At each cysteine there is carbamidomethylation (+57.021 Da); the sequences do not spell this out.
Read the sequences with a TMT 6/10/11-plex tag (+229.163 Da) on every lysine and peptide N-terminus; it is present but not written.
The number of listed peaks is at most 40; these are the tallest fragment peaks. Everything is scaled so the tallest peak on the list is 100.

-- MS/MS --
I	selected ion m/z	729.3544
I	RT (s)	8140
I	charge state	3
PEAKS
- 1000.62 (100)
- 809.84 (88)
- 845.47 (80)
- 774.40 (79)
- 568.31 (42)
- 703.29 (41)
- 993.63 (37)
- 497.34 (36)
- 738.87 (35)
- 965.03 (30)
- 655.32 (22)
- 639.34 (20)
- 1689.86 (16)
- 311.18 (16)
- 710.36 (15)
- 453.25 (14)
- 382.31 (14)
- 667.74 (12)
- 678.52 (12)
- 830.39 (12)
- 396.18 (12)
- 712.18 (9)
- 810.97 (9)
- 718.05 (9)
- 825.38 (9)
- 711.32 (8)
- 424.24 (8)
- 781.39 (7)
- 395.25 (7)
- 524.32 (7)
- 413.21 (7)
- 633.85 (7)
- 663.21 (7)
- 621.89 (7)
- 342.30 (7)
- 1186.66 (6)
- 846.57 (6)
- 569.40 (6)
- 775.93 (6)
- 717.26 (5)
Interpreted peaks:
497.34,y6
568.31,y7 +A
639.34,y8 +A
781.39,y10 +AA
825.38,b4
413.21,b4^2
993.63,b6 +PA
667.74,b9^2 +PED
703.29,b10^2 +A
738.87,b11^2 +A
774.40,b12^2 +A
809.84,b13^2 +A
1689.86,b14 +A
845.47,b14^2
965.03,b17^2 +PAA
1000.62,b18^2 +A
311.18,y4-H2O
382.31,y10-H2O^2 or y5-H2O
710.36,y9 or b3
569.40,y7 isotope
Sequences that fit:
1. YWMDPAPEDAAAAAPAAAPA, 90%
Modifications: only the fixed ones; Share of listed intensity explained: 79%; Bond coverage: 10 of 19; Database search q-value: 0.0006; Organism: Paratrimastix pyriformis; Specificity: one end was not made by the enzyme

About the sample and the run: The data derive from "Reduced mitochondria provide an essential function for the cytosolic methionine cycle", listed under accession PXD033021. The sample was taken from Paratrimastix pyriformis. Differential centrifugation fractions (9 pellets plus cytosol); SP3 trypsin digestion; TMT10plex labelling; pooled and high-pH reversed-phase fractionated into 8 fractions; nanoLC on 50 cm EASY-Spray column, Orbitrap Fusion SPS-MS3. enzyme=trypsin. Tandem mass spectra were obtained on Orbitrap Fusion by means of CID fragmentation. MS2 resolution: low (0.5 m/z tolerance).